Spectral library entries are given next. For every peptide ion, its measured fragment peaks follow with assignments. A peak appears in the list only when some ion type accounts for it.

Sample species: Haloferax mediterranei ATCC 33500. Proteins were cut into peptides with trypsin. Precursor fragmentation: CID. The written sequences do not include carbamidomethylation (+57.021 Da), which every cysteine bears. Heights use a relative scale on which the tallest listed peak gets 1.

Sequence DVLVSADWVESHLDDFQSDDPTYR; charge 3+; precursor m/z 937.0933
1298.076	0.168 "y22^2"
1241.535	0.263 "y21^2"
1192.509	0.613 "y20^2 M+1"
1192.013	0.319 "y20^2"
1183.498	0.085 "y20-17^2"
1148.495	0.198 "y19^2"
1112.981	0.090 "y18^2"
1055.460	0.083 "y17^2"
963.421	0.218 "y8-18"
962.422	0.066 "y16^2"
865.719	0.067 "y22^3"
853.365	0.178 "y7"
841.388	0.070 "b15^2"
766.324	0.078 "y6"
651.302	0.060 "y5"
536.280	0.632 "y4"
482.203	0.063 "y8-18^2"
427.257	0.170 "b4"
328.185	1.000 "b3"
215.102	0.901 "b2"
213.159	0.259 "int VL"
187.107	0.673 "a2"
185.165	0.213 "int VL-28"
110.071	0.108 "immonium H"
86.096	0.605 "immonium L/I"
72.079	0.130 "immonium V"
Probability correct: 99%